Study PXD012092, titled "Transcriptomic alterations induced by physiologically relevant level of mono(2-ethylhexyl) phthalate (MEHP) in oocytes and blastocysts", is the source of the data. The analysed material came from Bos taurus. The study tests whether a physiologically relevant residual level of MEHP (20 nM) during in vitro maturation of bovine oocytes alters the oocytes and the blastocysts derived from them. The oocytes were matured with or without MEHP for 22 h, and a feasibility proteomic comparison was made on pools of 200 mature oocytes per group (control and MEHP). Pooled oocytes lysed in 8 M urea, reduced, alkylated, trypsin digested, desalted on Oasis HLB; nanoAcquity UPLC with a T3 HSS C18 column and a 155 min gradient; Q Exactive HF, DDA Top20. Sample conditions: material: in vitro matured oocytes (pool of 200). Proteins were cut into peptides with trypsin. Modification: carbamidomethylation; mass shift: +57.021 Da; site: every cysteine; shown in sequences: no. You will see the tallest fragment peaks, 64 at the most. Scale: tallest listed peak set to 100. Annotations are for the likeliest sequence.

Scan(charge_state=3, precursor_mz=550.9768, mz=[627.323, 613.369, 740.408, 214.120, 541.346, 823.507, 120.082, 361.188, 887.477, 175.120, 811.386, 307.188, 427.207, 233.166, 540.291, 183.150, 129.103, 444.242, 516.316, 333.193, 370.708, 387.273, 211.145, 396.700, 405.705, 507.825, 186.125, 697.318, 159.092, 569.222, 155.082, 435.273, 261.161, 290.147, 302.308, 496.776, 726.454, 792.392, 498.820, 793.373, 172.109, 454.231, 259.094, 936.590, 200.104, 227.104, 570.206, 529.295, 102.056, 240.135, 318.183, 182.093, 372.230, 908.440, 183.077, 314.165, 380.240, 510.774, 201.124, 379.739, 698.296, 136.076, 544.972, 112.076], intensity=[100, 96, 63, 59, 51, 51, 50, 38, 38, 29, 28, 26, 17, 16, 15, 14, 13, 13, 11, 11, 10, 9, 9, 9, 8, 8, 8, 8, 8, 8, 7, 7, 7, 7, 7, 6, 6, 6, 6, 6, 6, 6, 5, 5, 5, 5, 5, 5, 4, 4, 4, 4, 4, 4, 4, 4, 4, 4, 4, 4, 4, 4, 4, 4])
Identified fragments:
102.056: E immonium
172.109: a2
175.120: y1
182.093: b2-H2O
183.077: b2-NH3
200.104: b2
307.188: y5++
387.273: y3
405.705: b7-H2O++
454.231: b8-H2O++
510.774: b9-H2O++
516.316: y4
544.972: precursor-H2O+++
569.222: b5-H2O
570.206: b5-NH3
613.369: y5
697.318: b6-H2O
698.296: b6-NH3
726.454: y6
811.386: b7-NH3
823.507: y7
908.440: b8-NH3
936.590: y8
Putative IDs: {"QAEEEKLPLPELVR": 0.99}
Modifications: none
Formula: C73H123N19O24
Calculated mass: 1649.8988 Da
Precursor mass error: +5.9 ppm
Cleavages seen: 8 of 13
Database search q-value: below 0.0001
Protein match: Ubiquitin carboxyl-terminal hydrolase (USP5, F1N3P2)
Organism: Bos taurus
Measured neutral mass: 1649.909 Da